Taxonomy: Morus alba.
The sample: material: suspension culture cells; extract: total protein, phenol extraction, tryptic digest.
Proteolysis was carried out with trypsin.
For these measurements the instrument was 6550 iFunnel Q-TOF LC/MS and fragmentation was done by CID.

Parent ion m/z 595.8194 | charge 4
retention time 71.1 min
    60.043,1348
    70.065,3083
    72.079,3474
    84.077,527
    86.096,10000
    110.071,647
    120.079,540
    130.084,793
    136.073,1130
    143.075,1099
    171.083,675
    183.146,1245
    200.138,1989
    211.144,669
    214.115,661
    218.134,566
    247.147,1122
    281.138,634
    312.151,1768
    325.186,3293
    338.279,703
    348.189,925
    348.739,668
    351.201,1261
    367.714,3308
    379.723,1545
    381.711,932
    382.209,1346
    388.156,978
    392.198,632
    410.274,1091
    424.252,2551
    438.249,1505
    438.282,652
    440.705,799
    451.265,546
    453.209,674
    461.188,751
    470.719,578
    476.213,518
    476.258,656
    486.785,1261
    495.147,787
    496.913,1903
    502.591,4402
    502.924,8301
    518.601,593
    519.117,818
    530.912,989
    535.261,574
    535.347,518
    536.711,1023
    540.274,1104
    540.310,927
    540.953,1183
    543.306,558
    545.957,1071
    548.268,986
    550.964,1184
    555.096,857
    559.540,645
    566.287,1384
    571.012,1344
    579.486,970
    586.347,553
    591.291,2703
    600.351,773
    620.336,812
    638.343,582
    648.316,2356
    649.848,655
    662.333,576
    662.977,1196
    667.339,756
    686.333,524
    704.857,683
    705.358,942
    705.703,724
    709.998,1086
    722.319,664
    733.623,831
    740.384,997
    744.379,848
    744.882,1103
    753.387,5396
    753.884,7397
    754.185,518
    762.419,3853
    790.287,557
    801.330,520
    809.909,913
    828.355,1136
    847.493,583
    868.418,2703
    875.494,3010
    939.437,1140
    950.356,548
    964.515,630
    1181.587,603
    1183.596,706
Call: LSLHDPVLPLNIEAPSHDDAVK - fairly high, 90%
Modified residues: none; Theoretical neutral mass: 2379.2434 Da; Precursor error: +2.1 ppm; Explained intensity: 46%; Bonds covered: 9 of 21; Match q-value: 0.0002; Protein match: phosphoglucomutase (alpha-D-glucose-1,6-bisphosphate-dependent) (L484_001565, W9SPR1); Residues: 568-589; Order not fixed by the main ion series: L1-H4, P6-V7, I12-E13, P15-K22
Assigned peaks:
86.096,immonium L/I
753.884,y14^2 M+1
753.387,y14^2
502.591,y14^3
762.419,b7
72.079,immonium V
325.186,int. PLN
70.065,immonium P
875.494,b8
591.291,y11^2
868.418,y8
648.316,y12^2
438.249,b8^2
566.287,b5
486.785,b9^2
939.437,y9
744.882,y14-NH3^2
705.358,y13^2 M+1
381.711,b7^2
744.379,y14-H2O^2
600.351,b11^2
704.857,y13^2
453.209,int. SLHD
110.071,immonium H
1181.587,y11
451.265,b4